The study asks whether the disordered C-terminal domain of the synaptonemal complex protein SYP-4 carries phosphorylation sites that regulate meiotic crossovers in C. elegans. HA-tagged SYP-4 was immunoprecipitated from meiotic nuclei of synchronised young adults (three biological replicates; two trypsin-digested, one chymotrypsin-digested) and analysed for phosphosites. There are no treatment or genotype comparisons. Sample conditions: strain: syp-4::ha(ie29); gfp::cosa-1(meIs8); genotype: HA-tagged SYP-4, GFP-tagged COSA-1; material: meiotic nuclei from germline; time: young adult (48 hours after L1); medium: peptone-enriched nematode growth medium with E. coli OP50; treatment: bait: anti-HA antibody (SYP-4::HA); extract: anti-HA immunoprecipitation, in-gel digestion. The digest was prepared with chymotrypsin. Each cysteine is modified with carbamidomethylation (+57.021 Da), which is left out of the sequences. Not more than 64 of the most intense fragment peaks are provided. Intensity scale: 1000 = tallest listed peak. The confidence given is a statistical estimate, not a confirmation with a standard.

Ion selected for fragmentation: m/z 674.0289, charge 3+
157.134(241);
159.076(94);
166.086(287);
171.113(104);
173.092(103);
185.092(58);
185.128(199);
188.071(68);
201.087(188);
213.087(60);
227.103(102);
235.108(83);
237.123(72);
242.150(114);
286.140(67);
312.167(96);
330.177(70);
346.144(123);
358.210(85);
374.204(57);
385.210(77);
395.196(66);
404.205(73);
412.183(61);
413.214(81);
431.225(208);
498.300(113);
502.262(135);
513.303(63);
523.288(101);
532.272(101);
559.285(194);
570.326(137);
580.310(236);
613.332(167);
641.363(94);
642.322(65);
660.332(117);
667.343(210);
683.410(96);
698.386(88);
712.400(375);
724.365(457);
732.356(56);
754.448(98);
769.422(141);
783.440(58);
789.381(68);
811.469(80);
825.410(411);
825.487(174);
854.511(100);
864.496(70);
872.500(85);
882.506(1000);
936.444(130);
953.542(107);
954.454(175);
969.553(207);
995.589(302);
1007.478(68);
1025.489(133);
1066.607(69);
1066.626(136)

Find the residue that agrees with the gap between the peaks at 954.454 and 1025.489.
The residue matching the gap of 71.035 is alanine (A), residue mass 71.037.

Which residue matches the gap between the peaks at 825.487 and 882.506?
The distance between the peaks is 57.019, which fits the residue mass of glycine (G), 57.021.

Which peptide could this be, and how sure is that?
ALQGKDVIGLAETGSGKTGAF
Certainty: very high, 99%

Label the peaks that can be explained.
  166.086 y1+
  237.123 y2+
  395.196 y4+
  523.288 y5+
  580.310 y6+
  667.343 y7+
  724.365 y8+
  825.410 y9+
  954.454 y10+
  1025.489 y11+
  185.128 b2+
  498.300 b5+
  613.332 b6+
  712.400 b7+
  825.487 b8+
  882.506 b9+
  995.589 b10+
  1066.626 b11+
  404.205 y9-H2O++
  936.444 y10-H2O+
  1007.478 y11-H2O+
  864.496 b9-H2O+
  157.134 a2+
  854.511 a9+
  159.076 int TG
  171.113 int IG
  173.092 int AE-CO
  201.087 int AE
  242.150 int LQ
  330.177 int GSGK
  358.210 int KTGA
  374.204 int SGKT
  385.210 int DVIG

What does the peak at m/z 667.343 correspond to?
The ion at m/z 667.343 is y7+, corresponding to the last 7 residues (SGKTGAF), charge 1+.